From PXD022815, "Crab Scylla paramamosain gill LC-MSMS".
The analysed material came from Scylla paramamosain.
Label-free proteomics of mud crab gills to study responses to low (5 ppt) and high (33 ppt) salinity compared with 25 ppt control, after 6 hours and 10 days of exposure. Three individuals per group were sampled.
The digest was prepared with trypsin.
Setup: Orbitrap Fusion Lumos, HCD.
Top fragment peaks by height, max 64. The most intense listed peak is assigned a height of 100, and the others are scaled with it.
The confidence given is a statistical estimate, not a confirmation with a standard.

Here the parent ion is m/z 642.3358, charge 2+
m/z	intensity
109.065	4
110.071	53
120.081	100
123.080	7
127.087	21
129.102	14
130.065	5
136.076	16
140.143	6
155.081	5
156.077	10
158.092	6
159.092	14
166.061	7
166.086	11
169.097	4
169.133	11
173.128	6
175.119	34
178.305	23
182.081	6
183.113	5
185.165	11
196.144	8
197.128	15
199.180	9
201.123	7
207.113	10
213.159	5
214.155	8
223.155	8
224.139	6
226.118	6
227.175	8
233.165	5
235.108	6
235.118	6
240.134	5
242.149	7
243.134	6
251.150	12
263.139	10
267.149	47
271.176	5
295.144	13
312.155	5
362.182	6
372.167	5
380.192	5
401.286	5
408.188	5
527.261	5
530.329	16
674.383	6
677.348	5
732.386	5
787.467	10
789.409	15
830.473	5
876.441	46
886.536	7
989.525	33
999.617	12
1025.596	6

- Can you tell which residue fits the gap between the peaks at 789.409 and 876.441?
  Gap of 87.032 observed, consistent with residue mass 87.032 for serine (S).

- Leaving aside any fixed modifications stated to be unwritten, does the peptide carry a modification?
  No modification to report.

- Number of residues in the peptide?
  The peptide has 11 residues.

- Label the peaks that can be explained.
  Imm-F: 120.08
y(1)-NH3: 158.09
int. LS-CO: 173.13
y(1): 175.12
int. LS-H2O: 183.11
int. IL-CO: 199.18
int. LS: 201.12
int. IL: 227.18
int. EI: 243.13
a(2): 267.15
y(2)-NH3: 271.18
b(2): 295.14
y(3): 401.29
y(4): 530.33
y(6): 732.39
y(7): 789.41
y(8): 876.44
y(9): 989.53

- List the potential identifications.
  FFLSGSDEILR (99%)